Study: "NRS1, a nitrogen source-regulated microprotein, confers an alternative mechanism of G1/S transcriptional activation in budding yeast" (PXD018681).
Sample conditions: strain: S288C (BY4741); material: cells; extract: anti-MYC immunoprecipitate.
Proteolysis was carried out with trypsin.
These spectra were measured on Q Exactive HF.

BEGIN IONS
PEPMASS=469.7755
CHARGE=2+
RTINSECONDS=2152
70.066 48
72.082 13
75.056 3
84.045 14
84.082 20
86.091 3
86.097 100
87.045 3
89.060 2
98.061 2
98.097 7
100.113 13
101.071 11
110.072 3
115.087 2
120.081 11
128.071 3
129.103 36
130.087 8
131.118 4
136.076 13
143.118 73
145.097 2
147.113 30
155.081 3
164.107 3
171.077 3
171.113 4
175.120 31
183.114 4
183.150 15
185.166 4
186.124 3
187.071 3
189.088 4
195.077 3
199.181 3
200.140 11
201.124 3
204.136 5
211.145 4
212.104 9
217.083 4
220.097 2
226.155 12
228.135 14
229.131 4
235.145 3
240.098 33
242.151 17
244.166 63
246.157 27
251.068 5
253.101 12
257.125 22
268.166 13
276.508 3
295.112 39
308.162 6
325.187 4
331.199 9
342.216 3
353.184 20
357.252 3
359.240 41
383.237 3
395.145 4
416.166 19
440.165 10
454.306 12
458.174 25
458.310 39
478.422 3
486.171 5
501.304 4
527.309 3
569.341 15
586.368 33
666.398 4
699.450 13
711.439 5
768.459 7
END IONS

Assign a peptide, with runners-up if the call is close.
(pyro)-QQLQVLAR
Posterior probability: 0.99
Lower-ranked matches: none close

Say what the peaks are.
| m/z | ion |
|---|---|
| 72.082 | immonium V |
| 84.045 | a1 |
| 86.097 | immonium L/I |
| 101.071 | immonium Q |
| 175.120 | y1 |
| 212.104 | a2 |
| 229.131 | y2-NH3 |
| 240.098 | b2 |
| 246.157 | y2 |
| 325.187 | a3 |
| 342.216 | y3-NH3 |
| 353.184 | b3 |
| 359.240 | y3 |
| 454.306 | internal LQVL |
| 458.310 | y4 |
| 569.341 | y5-NH3 |
| 586.368 | y5 |
| 699.450 | y6 |

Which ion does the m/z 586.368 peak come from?
The ion observed at m/z 586.368 is y5. It represents the last 5 residues (QVLAR), charge 1+.

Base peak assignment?
m/z 86.097 represents immonium L/I, namely the immonium ion of leucine or isoleucine.

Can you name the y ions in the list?
y1, y2, y3, y4, y5 and y6.

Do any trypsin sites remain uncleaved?
The peptide contains none.